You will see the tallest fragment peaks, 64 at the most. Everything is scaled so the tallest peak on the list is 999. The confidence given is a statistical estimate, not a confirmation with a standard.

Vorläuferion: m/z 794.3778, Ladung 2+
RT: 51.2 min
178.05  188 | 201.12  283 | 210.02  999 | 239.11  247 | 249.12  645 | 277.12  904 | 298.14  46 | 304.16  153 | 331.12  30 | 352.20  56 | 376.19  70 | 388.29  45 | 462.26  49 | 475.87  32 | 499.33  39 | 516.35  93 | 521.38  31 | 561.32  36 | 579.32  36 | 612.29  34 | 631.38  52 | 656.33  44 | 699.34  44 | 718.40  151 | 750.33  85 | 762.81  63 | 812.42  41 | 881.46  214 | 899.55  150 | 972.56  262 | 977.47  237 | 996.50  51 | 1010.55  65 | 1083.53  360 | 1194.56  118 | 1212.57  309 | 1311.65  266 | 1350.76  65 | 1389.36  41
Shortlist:
- FEVESDYSDQIKK [0.99]
Modifications: none | Elemental formula: C70H106N16O26 | Theoretical neutral mass: 1586.7464 Da | Precursor error: -3.4 ppm | Intensity explained: 51% | Bond coverage: 9 of 12 | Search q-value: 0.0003 | Protein: Protein Z-dependent protease inhibitor isoform X1 (LOC106596263, A0A1S3QUH2) | Neutral mass: 1586.741 Da | Residues whose order the peaks leave open: F1-E2, I11-K13
Assigned peaks: {"249.12": "a2", "277.12": "b2", "376.19": "b3", "388.29": "y3", "499.33": "y4-NH3", "516.35": "y4", "631.38": "y5", "656.33": "y11²⁺", "718.40": "y6", "881.46": "y7", "996.50": "y8", "1083.53": "y9", "1194.56": "y10-H2O", "1212.57": "y10", "1311.65": "y11"}

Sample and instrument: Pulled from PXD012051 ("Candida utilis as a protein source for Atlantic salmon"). Sample species: Salmo salar. Proteins were digested with trypsin. Recorded on Q Exactive.